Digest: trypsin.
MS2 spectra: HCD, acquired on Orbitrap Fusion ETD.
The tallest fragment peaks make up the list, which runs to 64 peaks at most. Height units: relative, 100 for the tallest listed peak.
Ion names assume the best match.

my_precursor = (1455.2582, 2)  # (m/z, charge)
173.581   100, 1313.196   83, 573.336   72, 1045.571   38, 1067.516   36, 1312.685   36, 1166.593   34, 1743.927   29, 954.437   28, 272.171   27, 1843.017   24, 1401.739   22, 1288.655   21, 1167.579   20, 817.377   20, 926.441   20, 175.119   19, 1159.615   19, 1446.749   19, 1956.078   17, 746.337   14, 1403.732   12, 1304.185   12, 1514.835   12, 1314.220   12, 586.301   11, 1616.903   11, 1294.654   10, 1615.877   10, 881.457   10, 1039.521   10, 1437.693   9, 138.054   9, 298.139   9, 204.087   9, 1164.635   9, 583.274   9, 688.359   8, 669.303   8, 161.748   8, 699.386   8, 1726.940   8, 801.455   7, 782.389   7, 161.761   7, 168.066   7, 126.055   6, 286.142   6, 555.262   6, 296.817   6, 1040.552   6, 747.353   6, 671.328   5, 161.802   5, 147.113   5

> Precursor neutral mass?
2908.502 Da, the result of (m/z minus 1.00728) times 2.

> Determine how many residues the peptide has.
Residues: 26.

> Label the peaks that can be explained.
- 175.119: y1 +R
- 573.336: y5
- 688.359: y6 +N[Deamidated]
- 801.455: y7 +L
- 1045.571: y9 +PF
- 1159.615: y10 +N
- 1288.655: y11 +E
- 1401.739: y12 +I
- 1514.835: y13 +I
- 1615.877: y14 +T
- 1743.927: y15 +Q
- 1843.017: y16 +V
- 1956.078: y17 +L
- 1312.685: y23^2
- 286.142: b3 +LGD
- 583.274: b6 +PAE
- 746.337: b7 +Y
- 817.377: b8 +A
- 954.437: b9 +H
- 1067.516: b10 +L
- 1166.593: b11 +V
- 1294.654: b12 +Q
- 671.328: y6-17
- 1304.185: y23-17^2
- 926.441: a9
- 1039.521: a10
- 1446.749: parent-17^2
- 298.139: int PAE
- 669.303: int PAEYAH
- 1313.196: y23^2 13C

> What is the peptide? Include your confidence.
- LGDPAEYAHLVQTIIENPFLN[Deamidated]GEVIR (prob. 99%)